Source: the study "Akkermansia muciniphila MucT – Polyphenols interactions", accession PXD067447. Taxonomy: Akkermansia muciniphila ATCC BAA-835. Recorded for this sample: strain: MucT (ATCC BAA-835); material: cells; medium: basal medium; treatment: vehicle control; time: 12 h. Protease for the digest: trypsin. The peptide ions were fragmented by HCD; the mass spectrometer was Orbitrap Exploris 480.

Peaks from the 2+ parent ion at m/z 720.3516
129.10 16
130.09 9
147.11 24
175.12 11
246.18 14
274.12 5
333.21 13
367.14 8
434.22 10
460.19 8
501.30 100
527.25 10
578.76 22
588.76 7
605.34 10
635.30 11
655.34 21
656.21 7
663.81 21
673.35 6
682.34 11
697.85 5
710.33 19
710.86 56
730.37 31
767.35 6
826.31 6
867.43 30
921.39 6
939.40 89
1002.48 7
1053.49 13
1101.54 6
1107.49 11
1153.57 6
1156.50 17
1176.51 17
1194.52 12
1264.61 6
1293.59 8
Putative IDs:
- LGICGEHGGDPASVK | very high
PTMs: none; Calculated mass: 1438.6875 Da; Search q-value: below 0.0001; From protein: Pyruvate, phosphate dikinase (Amuc_1974, B2UNS1); Position in protein: 868-882; Neutral mass: 1438.689 Da; Stretches of unproven order: G5-E6, G9-D10, P11-A12
Labelled peaks: {"y1-18": 129.10, "y1-17": 130.09, "y1": 147.11, "y2": 246.18, "internal GIC": 274.12, "y3": 333.21, "internal HGGD": 367.14, "y9^2": 434.22, "y5": 501.30, "y11^2": 527.25, "y12^2": 578.76, "b13-18^2": 588.76, "y13^2": 635.30, "y7-18": 655.34, "y14^2": 663.81, "y7": 673.35, "a7": 682.34, "b7": 710.33, "y8": 730.37, "b8": 767.35, "y9": 867.43, "b10-18": 921.39, "b10": 939.40, "y11": 1053.49, "b12": 1107.49, "y12": 1156.50, "b13-18": 1176.51, "b13": 1194.52, "b14": 1293.59}